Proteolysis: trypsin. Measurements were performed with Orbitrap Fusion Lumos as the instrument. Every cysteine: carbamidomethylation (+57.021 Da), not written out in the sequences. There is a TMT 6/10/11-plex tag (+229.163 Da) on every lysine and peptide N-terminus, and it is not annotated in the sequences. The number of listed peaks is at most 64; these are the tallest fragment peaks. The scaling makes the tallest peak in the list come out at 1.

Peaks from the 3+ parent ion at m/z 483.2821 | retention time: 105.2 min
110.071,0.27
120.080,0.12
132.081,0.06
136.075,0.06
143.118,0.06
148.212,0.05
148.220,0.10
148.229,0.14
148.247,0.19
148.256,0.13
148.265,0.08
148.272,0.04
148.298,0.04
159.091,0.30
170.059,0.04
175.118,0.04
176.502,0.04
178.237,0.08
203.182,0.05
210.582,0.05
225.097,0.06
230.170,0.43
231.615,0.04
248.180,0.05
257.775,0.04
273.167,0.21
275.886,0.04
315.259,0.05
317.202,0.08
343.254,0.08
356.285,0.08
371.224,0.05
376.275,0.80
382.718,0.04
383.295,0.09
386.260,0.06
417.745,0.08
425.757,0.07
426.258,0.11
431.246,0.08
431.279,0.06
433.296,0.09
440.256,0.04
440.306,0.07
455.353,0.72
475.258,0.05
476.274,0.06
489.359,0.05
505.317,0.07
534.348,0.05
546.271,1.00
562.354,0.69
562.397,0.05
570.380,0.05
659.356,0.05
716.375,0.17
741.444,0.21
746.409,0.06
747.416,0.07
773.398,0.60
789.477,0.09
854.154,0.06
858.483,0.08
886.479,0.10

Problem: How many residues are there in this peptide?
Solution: Number of residues: 9.

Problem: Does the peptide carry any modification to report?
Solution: Nope.

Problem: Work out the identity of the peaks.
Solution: b3 (546.271) | y1 (376.275) | y2 (562.354) | b6 (773.398) | intact tag (230.170) | imm. W (159.091) | y2-NH3^2 (273.167) | b5 (716.375) | b7 (886.479) | y5 (789.477) | b1 (317.202) | a7 (858.483) | b2 (431.246) | b4 (659.356)

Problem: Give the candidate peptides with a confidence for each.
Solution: SNDIGGLWK
Conf.: 99%
Other candidates: none in contention

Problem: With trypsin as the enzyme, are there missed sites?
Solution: The peptide contains none.

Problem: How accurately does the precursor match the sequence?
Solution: Calculation gives m/z 483.2818, hence an error of +0.6 ppm.

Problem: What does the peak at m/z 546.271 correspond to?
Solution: The peak at m/z 546.271 belongs to b3, i.e. the first 3 residues (SND), charge 1+.

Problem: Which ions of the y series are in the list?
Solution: y1, y2 and y5.